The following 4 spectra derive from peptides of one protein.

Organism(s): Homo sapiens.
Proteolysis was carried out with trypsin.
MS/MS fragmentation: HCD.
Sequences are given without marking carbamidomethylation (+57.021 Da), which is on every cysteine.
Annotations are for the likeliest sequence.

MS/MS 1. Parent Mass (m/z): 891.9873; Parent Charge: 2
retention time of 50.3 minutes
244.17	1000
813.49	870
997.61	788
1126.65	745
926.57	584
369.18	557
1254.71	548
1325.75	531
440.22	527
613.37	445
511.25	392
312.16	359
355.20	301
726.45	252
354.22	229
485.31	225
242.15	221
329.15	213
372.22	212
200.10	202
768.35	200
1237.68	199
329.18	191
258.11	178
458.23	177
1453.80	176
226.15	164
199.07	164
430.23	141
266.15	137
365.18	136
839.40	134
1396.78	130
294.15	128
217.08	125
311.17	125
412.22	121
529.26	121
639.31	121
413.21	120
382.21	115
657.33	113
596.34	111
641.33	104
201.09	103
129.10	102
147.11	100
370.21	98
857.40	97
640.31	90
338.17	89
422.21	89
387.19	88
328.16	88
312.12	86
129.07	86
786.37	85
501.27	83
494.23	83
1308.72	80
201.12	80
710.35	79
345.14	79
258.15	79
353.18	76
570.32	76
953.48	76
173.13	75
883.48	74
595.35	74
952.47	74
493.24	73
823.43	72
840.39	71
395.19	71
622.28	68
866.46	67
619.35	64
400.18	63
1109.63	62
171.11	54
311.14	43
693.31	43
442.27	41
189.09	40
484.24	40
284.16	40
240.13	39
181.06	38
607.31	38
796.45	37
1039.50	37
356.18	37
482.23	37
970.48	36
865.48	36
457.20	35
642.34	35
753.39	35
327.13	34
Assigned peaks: 147.11 [y1 +K], 244.17 [y2 +P], 372.22 [y3 +Q], 485.31 [y4 +L], 613.37 [y5 +Q], 726.45 [y6 +I], 813.49 [y7 +S], 926.57 [y8 +L], 997.61 [y9 +A], 1126.65 [y10 +E], 1254.71 [y11 +Q], 1325.75 [y12 +A], 1396.78 [y13 +A], 1453.80 [y14 +G], 217.08 [b2 +ES], 387.19 [b4 +LG], 458.23 [b5 +A], 529.26 [b6 +A], 657.33 [b7 +Q], 786.37 [b8 +E], 857.40 [b9 +A], 970.48 [b10 +L], 129.10 [y1-H2O], 226.15 [y2-H2O], 354.22 [y3-H2O], 355.20 [y3-NH3], 596.34 [y5-NH3], 796.45 [y7-NH3], 1109.63 [y10-NH3], 1237.68 [y11-NH3], 1308.72 [y12-NH3], 199.07 [b2-H2O], 312.16 [b3-H2O], 369.18 [b4-H2O], 440.22 [b5-H2O], 511.25 [b6-H2O], 639.31 [b7-H2O], 768.35 [b8-H2O], 839.40 [b9-H2O], 952.47 [b10-H2O], 1039.50 [b11-H2O], 189.09 [a2], 430.23 [a5], 501.27 [a6], 129.07 [int(GA)], 171.11 [int(LG)], 173.13 [int(SL-CO)], 200.10 [int(AQ)], 201.09 [int(EA)], 201.12 [int(SL)], 240.13 [int(SLG-H2O)], 242.15 [int(IQ)], 258.11 [int(QE)], 258.15 [int(SLG)], 311.14 [int(AQE-H2O)], 311.17 [int(SIQ-H2O)], 328.16 [int(GAAQ)], 329.15 [int(AQE)], 329.18 [int(SIQ)], 370.21 [int(QLQ)], 400.18 [int(AAQE)], 953.48 [b10-H2O isotope]
Candidates, best first:
1. ESLGAAQEALSIQLQPK [very strong, 99%]

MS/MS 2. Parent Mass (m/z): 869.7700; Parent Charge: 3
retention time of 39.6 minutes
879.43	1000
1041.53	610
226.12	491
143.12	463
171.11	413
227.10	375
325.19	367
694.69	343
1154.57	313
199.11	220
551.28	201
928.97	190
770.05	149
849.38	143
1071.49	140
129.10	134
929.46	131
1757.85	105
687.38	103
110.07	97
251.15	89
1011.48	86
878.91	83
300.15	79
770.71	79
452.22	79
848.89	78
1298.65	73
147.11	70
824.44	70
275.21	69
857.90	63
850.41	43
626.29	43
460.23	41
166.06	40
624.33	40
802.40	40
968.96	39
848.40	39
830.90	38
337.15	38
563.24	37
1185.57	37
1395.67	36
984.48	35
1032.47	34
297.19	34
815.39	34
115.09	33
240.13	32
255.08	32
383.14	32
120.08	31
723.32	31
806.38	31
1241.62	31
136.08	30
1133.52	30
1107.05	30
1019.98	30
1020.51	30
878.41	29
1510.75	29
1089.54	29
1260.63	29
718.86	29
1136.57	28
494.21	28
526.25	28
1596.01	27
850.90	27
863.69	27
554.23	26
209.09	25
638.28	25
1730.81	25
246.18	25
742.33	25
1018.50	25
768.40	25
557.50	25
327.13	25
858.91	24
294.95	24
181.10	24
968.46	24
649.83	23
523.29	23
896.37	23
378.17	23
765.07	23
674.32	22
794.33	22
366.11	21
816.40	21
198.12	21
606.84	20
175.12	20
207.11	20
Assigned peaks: 147.11 [y1 +K], 275.21 [y2 +K], 687.38 [y5 +PWE], 1241.62 [y10], 1298.65 [y11 +G], 649.83 [y11++], 802.40 [y14++ +PAH], 1757.85 [y16 +PG], 879.43 [y16++], 928.97 [y17++ +V], 1041.53 [y19++ +PQ], 1154.57 [y21++ +PE], 770.05 [y21+++], 171.11 [b2 +GL], 300.15 [b3 +E], 526.25 [b5 +PE], 129.10 [y1-H2O], 984.48 [y18-NH3++], 143.12 [a2], 198.12 [int(PQ-CO)], 199.11 [int(EP-CO)], 209.09 [int(EP-H2O)], 226.12 [int(PQ)], 227.10 [int(EP)], 325.19 [int(PQV)], 452.22 [int(PEPQ)], 460.23 [int(PGPAH)], 551.28 [int(PEPQV)], 110.07 [immonium H]
Candidates, best first:
1. GLEPEPQVPGPAHGPAQEEPWEKK [very strong, 99%]

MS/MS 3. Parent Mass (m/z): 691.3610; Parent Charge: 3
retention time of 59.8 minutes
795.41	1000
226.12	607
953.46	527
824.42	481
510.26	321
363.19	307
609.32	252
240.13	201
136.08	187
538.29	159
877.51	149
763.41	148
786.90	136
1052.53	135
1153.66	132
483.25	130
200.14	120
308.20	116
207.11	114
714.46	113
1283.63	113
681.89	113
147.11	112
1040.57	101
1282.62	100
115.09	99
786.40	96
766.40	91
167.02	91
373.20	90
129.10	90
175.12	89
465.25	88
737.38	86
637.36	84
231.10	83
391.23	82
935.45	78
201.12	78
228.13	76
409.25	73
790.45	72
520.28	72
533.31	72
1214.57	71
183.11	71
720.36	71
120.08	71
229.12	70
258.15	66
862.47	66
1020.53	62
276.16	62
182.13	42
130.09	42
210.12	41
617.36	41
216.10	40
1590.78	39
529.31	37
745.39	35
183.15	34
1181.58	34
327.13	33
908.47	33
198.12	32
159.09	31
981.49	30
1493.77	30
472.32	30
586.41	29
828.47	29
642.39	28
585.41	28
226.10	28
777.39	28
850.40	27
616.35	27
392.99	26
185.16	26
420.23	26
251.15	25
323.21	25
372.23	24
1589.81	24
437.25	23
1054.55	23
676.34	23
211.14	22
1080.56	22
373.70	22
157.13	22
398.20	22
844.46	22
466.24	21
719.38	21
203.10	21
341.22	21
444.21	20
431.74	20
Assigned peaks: 147.11 [y1 +K], 276.16 [y2 +E], 363.19 [y3 +S], 510.26 [y4 +F], 609.32 [y5 +V], 737.38 [y6 +Q], 824.42 [y7 +S], 953.46 [y8 +E], 1052.53 [y9 +V], 1181.58 [y10 +E], 1282.62 [y11 +T], 1589.81 [y14 +PPI], 795.41 [y14++], 258.15 [b3 +GSL], 483.25 [b5 +PQ], 790.45 [b8 +PPI], 1020.53 [b10 +TE], 129.10 [y1-H2O], 130.09 [y1-NH3], 719.38 [y6-H2O], 720.36 [y6-NH3], 935.45 [y8-H2O], 786.40 [y14-H2O++], 786.90 [y14-NH3++], 240.13 [b3-H2O], 465.25 [b5-H2O], 183.11 [int(SL-H2O)], 183.15 [int(LP-CO)], 198.12 [int(PQ-CO)], 200.14 [int(QV-CO)], 201.12 [int(SL)], 203.10 [int(TE-CO)], 211.14 [int(LP)], 216.10 [int(SQ)], 226.12 [int(PQ)], 228.13 [int(QV)], 229.12 [int(EV)], 231.10 [int(TE)], 308.20 [int(PPI)], 409.25 [int(PPIT)], 444.21 [int(VESQ)], 533.31 [int(PQPPI)], 538.29 [int(PPITE)], 637.36 [int(PPITEV)], 120.08 [immonium F], 1283.63 [y11 isotope]
Candidates, best first:
1. GSLPQPPITEVESQVFSEK [very strong, 99%]

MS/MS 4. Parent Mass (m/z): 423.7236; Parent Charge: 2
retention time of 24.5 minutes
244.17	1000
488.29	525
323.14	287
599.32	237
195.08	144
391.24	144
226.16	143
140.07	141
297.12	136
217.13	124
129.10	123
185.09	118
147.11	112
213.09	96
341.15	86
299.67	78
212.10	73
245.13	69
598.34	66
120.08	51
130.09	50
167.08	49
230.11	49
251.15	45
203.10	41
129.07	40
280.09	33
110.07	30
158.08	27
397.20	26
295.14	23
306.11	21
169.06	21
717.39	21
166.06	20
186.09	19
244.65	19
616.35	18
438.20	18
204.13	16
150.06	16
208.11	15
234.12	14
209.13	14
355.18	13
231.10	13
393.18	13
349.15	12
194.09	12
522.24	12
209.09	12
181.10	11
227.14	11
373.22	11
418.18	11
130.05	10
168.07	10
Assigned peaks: 147.11 [y1 +K], 244.17 [y2 +P], 391.24 [y3 +F], 488.29 [y4 +P], 244.65 [y4++], 616.35 [y5 +Q], 717.39 [y6 +T], 231.10 [b2 +ET], 129.10 [y1-H2O], 130.09 [y1-NH3], 226.16 [y2-H2O], 227.14 [y2-NH3], 373.22 [y3-H2O], 599.32 [y5-NH3], 213.09 [b2-H2O], 341.15 [b3-H2O], 438.20 [b4-H2O], 203.10 [a2], 212.10 [int(TQ-H2O)], 217.13 [int(PF-CO)], 230.11 [int(TQ)], 245.13 [int(PF)], 120.08 [immonium F]
Candidates, best first:
1. ETQPFPK [very strong, 99%]

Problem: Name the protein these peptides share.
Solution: Zinc finger protein 232 (ZNF232, Q9UNY5).

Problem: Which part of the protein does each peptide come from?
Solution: GLEPEPQVPGPAHGPAQEEPWEKK (160-183), ESLGAAQEALSIQLQPK (184-200), ETQPFPK (201-207), GSLPQPPITEVESQVFSEK (230-248).

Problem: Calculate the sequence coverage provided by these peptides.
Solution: The peptides cover 67 of the 444 residues, i.e. 15%.